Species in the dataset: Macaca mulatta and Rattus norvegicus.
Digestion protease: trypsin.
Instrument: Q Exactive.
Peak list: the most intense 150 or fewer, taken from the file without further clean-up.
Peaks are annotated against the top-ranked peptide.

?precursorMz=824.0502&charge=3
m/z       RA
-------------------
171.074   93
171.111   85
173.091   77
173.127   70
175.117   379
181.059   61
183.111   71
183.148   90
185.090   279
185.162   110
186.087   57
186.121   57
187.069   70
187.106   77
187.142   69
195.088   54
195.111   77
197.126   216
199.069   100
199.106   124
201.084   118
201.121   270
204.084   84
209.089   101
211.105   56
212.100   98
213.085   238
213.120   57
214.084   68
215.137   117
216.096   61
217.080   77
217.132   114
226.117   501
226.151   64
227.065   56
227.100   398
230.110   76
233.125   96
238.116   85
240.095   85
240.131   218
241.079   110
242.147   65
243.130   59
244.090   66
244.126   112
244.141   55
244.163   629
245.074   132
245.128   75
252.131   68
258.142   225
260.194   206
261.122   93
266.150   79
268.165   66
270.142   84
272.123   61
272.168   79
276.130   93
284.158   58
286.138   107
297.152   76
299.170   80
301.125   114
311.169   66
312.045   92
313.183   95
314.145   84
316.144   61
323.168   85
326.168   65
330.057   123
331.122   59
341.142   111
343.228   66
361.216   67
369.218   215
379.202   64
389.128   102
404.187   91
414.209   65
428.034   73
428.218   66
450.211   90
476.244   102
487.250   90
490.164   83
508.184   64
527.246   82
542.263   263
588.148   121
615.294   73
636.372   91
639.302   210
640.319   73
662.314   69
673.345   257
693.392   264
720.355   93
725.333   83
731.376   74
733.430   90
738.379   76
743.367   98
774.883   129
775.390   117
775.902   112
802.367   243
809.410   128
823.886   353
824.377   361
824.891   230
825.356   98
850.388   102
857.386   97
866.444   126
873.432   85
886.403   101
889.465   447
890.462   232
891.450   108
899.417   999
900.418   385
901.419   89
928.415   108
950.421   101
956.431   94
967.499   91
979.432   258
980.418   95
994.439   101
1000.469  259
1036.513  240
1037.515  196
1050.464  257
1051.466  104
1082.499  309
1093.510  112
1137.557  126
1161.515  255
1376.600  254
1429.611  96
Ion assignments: 175.117 = y1 +R, 361.216 = y3 +VS, 476.244 = y4 +D, 639.302 = y5 +Y, 802.367 = y6 +Y, 899.417 = y7 +P, 450.211 = y7^2, 1000.469 = y8 +T, 1429.611 = y12, 928.415 = y16^2, 187.069 = b2 +AD, 389.128 = b4 +SD, 615.294 = b6 +IL, 857.386 = b8 +QN, 244.141 = y2-H2O, 230.110 = y4-NH3^2, 725.333 = b7-H2O, 900.418 = y7 iso1, 901.419 = y7 iso2
Peptide matches:
  ADSDILQNALAENDTPYYDVSR (99%)
Modified residues: none
Formula: C105H160N28O41
Calculated monoisotopic mass: 2469.1296 Da
Mass error: -0.3 ppm
Explained intensity: 18%
Cleavages seen: 12 of 21
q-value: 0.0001
Source protein: VIP peptides (Vip, P01283)
Residues: 56-77
Observed mass: 2469.129 Da